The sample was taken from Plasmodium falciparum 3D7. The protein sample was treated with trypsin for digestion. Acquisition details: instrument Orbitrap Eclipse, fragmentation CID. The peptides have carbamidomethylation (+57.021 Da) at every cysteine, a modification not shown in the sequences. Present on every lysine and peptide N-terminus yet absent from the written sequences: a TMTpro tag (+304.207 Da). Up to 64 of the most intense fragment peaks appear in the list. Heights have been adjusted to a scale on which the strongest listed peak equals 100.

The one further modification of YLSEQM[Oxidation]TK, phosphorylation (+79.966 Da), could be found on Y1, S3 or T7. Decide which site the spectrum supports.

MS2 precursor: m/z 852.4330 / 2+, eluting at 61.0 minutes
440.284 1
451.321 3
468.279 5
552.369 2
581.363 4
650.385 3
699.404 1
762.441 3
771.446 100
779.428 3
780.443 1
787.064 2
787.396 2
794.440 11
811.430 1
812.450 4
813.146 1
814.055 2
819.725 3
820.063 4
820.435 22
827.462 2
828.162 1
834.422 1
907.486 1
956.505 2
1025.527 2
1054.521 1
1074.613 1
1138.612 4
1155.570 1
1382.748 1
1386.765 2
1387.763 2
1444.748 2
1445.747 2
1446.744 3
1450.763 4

Evidence: b_1 at 468.279 and b_2 at 581.363. Fits S3. Does not fit Y1. The signal assigned to y_2 at 552.369, y_4 at 827.462 and y_5 at 956.505 is compatible with S3 and not with T7. The modification is on S3: YLS[Phospho]EQM[Oxidation]TK.

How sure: firm, 99%
Explained peaks: 451.321 y_1, 552.369 y_2, 699.404 y_3, 827.462 y_4, 956.505 y_5, 468.279 b_1, 581.363 b_2, 1025.527 y_6-H3PO4, 1138.612 y_7-H3PO4, 650.385 b_3-H3PO4, 779.428 b_4-H3PO4, 907.486 b_5-H3PO4, 1054.521 b_6-H3PO4, 1155.570 b_7-H3PO4, 440.284 a_1, 820.435 parent-CH4SO(2+)